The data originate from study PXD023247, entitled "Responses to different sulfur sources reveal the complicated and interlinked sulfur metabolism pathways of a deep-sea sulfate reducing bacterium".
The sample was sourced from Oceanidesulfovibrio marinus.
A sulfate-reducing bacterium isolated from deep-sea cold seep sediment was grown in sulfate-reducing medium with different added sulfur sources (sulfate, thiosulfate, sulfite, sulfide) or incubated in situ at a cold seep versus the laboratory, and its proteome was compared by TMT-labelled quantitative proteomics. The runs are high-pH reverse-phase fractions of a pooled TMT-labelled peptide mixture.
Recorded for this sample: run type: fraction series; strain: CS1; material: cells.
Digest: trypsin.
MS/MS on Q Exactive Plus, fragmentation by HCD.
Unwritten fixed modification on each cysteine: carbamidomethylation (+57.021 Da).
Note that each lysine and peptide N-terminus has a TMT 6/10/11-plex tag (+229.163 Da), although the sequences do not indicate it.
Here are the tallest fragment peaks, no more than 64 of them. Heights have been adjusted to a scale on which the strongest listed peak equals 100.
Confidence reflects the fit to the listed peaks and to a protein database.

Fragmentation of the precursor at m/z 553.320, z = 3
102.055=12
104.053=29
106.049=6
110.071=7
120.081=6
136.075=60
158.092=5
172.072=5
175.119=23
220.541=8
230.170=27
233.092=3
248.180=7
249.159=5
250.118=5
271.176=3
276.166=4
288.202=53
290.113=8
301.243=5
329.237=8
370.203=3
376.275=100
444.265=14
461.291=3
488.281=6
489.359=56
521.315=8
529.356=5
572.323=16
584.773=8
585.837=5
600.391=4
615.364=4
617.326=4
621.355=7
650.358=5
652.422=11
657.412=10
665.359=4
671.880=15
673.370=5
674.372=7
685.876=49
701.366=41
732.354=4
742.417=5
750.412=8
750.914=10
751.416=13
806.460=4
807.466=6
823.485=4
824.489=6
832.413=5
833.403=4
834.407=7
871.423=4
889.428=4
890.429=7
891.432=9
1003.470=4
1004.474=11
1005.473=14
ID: VSLAGLRDEAELR [very strong]
Modified residues: only the fixed ones
Formula: C68[13C]4H125N20[15N]O23
Intensity explained: 31%
Bond coverage: 10 of 12
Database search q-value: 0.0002
Observed mass: 1656.938 Da
Order taken from the database: S2-L3, L6-R7
Peak labels:
102.055 E immonium
158.092 y1-NH3
175.119 y1
230.170 intact tag
271.176 y2-NH3
288.202 y2
301.243 a1
329.237 b1
488.281 y4
521.315 b8^2
529.356 b3
585.837 b9^2
600.391 b4
617.326 y5
621.355 b10^2
657.412 b5
665.359 y12^2
685.876 b11^2
732.354 y6
742.417 b12^2
871.423 y7-NH3